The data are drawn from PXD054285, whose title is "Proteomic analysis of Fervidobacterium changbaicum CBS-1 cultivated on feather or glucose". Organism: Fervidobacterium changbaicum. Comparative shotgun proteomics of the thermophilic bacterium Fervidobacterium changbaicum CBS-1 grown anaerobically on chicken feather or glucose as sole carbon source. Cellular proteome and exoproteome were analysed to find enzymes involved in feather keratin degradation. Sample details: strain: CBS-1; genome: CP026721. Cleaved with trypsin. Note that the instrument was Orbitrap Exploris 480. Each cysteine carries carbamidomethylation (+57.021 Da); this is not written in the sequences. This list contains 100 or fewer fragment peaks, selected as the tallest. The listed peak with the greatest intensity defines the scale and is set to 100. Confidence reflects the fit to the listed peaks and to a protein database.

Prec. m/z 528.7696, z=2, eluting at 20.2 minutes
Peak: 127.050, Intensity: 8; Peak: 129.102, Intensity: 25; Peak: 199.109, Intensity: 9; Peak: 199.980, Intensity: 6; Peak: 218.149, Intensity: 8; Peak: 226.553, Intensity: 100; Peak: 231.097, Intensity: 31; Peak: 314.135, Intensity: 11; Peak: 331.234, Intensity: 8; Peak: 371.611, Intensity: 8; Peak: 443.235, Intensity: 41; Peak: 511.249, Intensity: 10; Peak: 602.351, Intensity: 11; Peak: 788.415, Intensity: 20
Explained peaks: 129.102 -> y1-H2O; 218.149 -> y2; 331.234 -> y3; 443.235 -> y9++; 602.351 -> y6; 788.415 -> y8
Match: GNPGEAEAIAK
Certainty: 0.99
PTMs: none; Elemental formula: C44H73N13O17; Monoisotopic mass: 1055.5247 Da; Matched intensity: 38%; Bonds covered: 5 of 10; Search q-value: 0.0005; Stretches of unproven order: G1-N2, G4-E5, A6-A8, A10-K11